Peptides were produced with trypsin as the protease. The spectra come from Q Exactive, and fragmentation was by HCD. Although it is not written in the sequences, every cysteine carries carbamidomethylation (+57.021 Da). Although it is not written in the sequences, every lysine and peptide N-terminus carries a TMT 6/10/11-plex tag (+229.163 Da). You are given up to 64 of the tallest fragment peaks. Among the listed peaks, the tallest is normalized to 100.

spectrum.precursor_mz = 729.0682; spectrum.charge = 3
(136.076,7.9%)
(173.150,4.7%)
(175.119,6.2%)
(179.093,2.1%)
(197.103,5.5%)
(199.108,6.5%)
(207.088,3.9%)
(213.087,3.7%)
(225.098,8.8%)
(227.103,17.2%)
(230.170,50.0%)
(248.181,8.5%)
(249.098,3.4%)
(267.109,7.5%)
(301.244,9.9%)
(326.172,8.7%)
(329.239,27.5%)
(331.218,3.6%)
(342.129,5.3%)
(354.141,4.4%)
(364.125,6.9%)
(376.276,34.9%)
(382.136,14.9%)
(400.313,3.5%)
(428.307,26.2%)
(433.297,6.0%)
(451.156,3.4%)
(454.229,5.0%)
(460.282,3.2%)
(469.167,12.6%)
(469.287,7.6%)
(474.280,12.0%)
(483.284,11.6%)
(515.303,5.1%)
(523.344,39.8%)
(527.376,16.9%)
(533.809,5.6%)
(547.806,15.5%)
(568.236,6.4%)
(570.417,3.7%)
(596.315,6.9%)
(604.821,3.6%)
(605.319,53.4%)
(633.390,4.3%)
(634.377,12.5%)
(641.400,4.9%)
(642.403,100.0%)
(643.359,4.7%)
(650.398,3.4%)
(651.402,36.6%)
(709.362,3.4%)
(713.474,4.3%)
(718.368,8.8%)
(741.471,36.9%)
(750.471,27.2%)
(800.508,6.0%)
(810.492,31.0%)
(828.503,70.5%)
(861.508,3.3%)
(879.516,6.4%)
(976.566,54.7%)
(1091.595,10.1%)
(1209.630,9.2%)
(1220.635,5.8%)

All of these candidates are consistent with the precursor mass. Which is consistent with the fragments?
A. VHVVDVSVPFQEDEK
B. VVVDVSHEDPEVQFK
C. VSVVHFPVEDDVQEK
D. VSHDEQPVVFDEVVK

Answer: B
Count the b and y ions that match: 4 for A, 19 for B, 2 for C and 4 for D.

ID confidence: 99%
Peaks accounted for:
int SH-CO 197.103
int PE-CO 199.108
int SH-H2O 207.088
int DP 213.087
int SH 225.098
int PE 227.103
cleaved tag 230.170
int HE-H2O 249.098
int HE 267.109
a1 301.244
int PEV 326.172
b1 329.239
int EDP 342.129
int SHE 354.141
int HED-H2O 364.125
y1 376.276
int HED 382.136
a2 400.313
b2 428.307
int PEVQ 454.229
int SHED 469.167
b7-H2O++ 474.280
b7++ 483.284
y2 523.344
b3 527.376
b8++ 547.806
b9-H2O++ 596.315
b9++ 605.319
y3-H2O 633.390
y3-NH3 634.377
b4 642.403
y3 651.402
b11-H2O++ 709.362
a5 713.474
b11++ 718.368
b5 741.471
y4 750.471
a6 800.508
b6-H2O 810.492
b6 828.503
y5-H2O 861.508
y5 879.516
y6 976.566
y7 1091.595
b9 1209.630
y8 1220.635